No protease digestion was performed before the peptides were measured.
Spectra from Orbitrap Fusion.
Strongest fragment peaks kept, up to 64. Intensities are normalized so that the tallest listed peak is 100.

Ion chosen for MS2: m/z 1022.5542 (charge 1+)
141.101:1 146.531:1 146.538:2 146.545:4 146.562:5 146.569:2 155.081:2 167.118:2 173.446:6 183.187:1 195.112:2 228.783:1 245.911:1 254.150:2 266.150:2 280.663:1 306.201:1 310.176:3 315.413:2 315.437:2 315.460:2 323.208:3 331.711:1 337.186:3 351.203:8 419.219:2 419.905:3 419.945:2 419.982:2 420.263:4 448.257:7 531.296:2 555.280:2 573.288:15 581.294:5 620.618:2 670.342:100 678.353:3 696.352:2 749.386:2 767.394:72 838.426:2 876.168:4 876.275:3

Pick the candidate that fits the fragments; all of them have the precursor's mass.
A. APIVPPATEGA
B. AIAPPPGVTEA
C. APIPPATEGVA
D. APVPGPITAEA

B fits best.

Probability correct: 98%
Peak annotations: {"155.081": "internal PG", "167.118": "internal PP-CO", "195.112": "internal PP", "254.150": "internal PGV", "266.150": "internal APP", "351.203": "internal PPGV", "419.219": "y(4)", "448.257": "internal PPPGV", "555.280": "y(6)-H2O", "573.288": "y(6)", "581.294": "internal PPGVTE", "670.342": "y(7)", "749.386": "y(8)-H2O", "767.394": "y(8)", "838.426": "y(9)"}